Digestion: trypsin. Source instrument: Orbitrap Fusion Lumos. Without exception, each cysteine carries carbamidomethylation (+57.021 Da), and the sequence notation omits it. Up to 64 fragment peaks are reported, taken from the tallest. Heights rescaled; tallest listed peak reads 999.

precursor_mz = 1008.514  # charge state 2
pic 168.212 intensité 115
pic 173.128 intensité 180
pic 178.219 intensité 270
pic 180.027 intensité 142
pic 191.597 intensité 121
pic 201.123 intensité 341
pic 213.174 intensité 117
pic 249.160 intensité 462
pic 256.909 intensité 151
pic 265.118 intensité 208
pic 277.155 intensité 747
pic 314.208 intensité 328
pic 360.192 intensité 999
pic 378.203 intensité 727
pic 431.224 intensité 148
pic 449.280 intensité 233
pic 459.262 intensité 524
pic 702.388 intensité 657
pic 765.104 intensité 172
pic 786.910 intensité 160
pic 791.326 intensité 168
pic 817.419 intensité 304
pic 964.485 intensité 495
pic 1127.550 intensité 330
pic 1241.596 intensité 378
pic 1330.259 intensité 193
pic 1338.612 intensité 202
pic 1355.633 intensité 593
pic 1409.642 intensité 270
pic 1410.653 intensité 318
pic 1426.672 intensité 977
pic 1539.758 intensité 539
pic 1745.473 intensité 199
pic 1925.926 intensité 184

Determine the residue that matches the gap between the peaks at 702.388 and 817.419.
The gap comes to 115.031. The residue that fits is aspartate (D), residue mass 115.027.

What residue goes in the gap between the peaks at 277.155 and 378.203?
Gap 101.048: threonine (T), residue mass 101.048.

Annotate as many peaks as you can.
- 173.128: int TV-CO
- 201.123: int TV
- 249.160: a2
- 265.118: int YT
- 277.155: b2
- 314.208: int TVL
- 360.192: b3-H2O
- 378.203: b3
- 459.262: b4-H2O
- 702.388: y6
- 817.419: y7
- 964.485: y8
- 1127.550: y9
- 1241.596: y10
- 1338.612: y11-NH3
- 1355.633: y11
- 1409.642: y12-NH3
- 1410.653: y12-NH3 isotope
- 1426.672: y12
- 1539.758: y13

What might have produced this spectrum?
LYTVLANNYFDANQNKK, 99%

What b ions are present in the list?
b2 and b3.

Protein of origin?
Uncharacterized protein (Fjoh_2059, A5FI83), residues 2238 to 2254.

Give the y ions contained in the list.
y6, y7, y8, y9, y10, y11, y12 and y13.